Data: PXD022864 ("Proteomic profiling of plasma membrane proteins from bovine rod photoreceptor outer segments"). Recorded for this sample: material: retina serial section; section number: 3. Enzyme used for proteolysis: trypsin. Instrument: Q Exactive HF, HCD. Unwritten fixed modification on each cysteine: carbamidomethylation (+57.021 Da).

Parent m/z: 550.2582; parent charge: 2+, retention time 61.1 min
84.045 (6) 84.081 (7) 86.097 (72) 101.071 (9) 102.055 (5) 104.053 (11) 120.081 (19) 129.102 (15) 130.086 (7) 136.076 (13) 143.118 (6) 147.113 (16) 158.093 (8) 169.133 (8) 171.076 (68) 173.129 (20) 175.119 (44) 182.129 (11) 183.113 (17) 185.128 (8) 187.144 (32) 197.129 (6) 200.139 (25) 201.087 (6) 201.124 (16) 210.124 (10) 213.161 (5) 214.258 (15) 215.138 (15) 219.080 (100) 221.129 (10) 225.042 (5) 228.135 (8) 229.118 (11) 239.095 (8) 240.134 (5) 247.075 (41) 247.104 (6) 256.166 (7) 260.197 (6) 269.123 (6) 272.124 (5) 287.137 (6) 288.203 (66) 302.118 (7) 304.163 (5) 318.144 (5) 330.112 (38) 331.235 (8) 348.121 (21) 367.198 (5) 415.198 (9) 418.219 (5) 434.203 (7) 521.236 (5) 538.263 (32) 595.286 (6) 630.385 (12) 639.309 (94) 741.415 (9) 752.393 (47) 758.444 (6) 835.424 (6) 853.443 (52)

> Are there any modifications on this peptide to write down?
None to report.

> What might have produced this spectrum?
DMTLTSFER
Confidence: 0.99
Alternative assignments: none close

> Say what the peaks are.
y1 (175.119), y2 (304.163), y4 (538.263), y5 (639.309), y6 (752.393), y7 (853.443), b2 (247.075), b3 (348.121), y1-NH3 (158.093), y2-NH3 (287.137), y3-NH3 (434.203), y4-NH3 (521.236), y7-H2O (835.424), y7-H2O^2+ (418.219), b3-H2O (330.112), a2 (219.080), internal-TL-CO (187.144), internal-TL-H2O (197.129), internal-TL (215.138), imm E-H2O (84.045), imm L/I (86.097), imm E (102.055), imm M (104.053), imm F (120.081)

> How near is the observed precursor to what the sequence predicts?
Calculated m/z 550.2581 implies an error of +0.3 ppm.